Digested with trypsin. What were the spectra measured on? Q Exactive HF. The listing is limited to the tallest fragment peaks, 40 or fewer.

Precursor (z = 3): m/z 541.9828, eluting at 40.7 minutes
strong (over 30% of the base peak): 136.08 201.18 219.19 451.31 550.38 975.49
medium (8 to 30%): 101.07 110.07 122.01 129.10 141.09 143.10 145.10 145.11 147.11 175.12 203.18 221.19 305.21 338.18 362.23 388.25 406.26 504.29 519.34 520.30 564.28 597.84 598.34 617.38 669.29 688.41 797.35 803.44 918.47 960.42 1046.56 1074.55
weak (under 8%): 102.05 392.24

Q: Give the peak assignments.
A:
| m/z | ion |
|---|---|
| 136.08 | Imm-Y |
| 305.21 | intact tag |
| 451.31 | y1+ |
| 504.29 | b4+ |
| 550.38 | y2+ |
| 617.38 | b5+ |
| 688.41 | b6+ |
| 803.44 | b7+ |
| 918.47 | b8+ |
| 975.49 | b9+ |
| 1046.56 | a10+ |
| 1074.55 | b10+ |

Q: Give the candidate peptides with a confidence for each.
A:
1. RYALLADDGVVK[iTRAQ8plex] - 99%